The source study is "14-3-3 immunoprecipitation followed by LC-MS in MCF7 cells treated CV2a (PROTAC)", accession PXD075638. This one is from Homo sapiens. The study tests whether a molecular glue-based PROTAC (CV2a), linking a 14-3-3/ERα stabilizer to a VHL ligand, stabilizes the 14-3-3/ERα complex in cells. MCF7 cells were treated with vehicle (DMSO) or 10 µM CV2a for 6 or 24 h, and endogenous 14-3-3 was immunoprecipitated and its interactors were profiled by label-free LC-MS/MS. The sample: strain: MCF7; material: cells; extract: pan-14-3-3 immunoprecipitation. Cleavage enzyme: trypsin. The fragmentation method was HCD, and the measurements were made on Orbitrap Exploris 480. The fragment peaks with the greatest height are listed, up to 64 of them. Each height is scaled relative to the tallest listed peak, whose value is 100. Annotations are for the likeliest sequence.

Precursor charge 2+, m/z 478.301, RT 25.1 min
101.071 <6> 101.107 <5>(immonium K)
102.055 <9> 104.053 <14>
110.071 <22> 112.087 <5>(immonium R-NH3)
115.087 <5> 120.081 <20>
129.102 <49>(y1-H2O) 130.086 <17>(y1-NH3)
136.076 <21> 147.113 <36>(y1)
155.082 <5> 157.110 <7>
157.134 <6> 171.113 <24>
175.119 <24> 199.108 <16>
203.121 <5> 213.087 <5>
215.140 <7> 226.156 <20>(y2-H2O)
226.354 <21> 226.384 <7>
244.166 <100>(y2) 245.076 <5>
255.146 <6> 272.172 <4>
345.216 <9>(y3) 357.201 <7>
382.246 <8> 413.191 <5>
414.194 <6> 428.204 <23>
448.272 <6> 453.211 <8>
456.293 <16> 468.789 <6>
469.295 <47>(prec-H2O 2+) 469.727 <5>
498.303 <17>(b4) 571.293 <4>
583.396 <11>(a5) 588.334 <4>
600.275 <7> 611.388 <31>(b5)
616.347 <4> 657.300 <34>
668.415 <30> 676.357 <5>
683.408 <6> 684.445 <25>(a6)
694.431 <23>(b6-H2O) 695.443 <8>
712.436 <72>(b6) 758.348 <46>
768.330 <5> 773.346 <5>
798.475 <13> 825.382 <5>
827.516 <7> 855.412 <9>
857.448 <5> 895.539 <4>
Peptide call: RDLLLTPK, 0.70 / RDLILTPK, 0.25
Leucine and isoleucine cannot be told apart here.
Measured neutral mass: 954.587 Da